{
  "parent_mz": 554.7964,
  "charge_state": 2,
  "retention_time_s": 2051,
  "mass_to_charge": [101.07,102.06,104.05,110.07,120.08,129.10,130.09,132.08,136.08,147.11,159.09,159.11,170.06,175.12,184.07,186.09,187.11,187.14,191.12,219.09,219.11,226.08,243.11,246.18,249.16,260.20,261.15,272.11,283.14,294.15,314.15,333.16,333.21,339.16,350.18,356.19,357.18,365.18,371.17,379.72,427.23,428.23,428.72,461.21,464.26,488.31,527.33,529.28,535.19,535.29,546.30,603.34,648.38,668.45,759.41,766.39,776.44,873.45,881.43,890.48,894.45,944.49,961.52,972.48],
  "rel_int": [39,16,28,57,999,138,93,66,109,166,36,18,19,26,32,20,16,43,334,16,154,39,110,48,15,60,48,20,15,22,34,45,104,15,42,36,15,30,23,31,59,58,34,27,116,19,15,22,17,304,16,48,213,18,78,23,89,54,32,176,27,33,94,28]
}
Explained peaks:
y1 +K: 147.11
y2 +V: 246.18
y3 +S: 333.21
y4 +M: 464.26
y5 +A: 535.29
y6 +I: 648.38
y7 +Q: 776.44
y8 +N: 890.48
y9 +A: 961.52
b2 +FA: 219.11
b3 +N: 333.16
b4 +Q: 461.21
y1-H2O: 129.10
y1-NH3: 130.09
y7-NH3: 759.41
y7-H2O 2+: 379.72
y8-NH3: 873.45
y9-NH3: 944.49
a2: 191.12
int(SV-CO): 159.11
int(AN): 186.09
int(SV): 187.11
int(NQ): 243.11
int(ANQ): 314.15
int(NQI): 356.19
int(ANQI): 427.23
immonium Q: 101.07
immonium M: 104.05
immonium F: 120.08
Ranking:
  FANQIAMSVK, 99%
Modified residues: none | Formula: C49H81N13O14S | Error: +3.2 ppm | Explained intensity: 77% | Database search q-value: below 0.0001 | Protein match: Probable transcriptional regulatory protein HAH1 (YGR021W, P53212) | Position in protein: 53-62 | Species: Saccharomyces cerevisiae | Neutral mass: 1107.578 Da | Stretches of unproven order: none

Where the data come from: The sample originates from Saccharomyces cerevisiae. Sample conditions: material: mitochondria; genotype: wild type; method: Orbitrap Exploris 480, DDA positive mode. Proteins were proteolysed with trypsin. Spectra were acquired by HCD fragmentation.